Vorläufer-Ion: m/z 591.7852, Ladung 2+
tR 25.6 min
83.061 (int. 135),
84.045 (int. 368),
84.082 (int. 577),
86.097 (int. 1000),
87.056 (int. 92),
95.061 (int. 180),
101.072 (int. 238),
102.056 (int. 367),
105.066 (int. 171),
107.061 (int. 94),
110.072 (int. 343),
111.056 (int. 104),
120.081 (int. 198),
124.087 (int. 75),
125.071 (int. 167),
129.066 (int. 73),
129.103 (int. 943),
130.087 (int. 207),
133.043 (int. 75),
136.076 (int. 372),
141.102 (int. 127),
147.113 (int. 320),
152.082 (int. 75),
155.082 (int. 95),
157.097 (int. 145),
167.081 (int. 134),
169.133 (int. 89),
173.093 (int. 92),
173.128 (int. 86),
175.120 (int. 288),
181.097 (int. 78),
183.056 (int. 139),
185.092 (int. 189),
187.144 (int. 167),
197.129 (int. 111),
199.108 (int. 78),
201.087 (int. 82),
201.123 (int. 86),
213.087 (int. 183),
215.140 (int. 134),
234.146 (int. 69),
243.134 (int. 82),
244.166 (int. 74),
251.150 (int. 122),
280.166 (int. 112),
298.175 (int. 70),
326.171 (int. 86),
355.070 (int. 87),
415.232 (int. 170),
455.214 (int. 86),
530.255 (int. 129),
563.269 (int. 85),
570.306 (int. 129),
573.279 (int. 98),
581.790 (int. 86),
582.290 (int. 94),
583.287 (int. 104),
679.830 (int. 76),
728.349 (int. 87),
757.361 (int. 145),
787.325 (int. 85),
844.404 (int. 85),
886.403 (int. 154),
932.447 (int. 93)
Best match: LEPDPAGPGDSK [likely]
Measured neutral mass: 1181.556 Da
Peaks accounted for: 84.045 immonium E-H2O, 84.082 immonium K-NH3, 86.097 immonium L/I, 102.056 immonium E, 129.103 y_1-H2O, 130.087 y_1-NH3, 147.113 y_1, 215.140 a_2, 234.146 y_2, 243.134 b_2, 455.214 b_4

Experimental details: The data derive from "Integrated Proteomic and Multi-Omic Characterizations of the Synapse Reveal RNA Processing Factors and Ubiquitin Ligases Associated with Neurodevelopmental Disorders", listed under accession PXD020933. Species in the dataset: Homo sapiens and Mus musculus. PSD fractionation (sucrose/Triton/deoxycholate) or antibody immunoprecipitation from cortex lysate; SDS-PAGE, gel slices trypsin-digested, peptides extracted, stage-tip desalting; nanoLC (EASY-nLC1200) on Q Exactive Plus Orbitrap. Sample details: strain: hiPSC-derived induced neurons; material: induced neurons; time: 3 weeks; extract: postsynaptic density fraction. The enzyme used for digestion was trypsin. How were the ions fragmented? By HCD.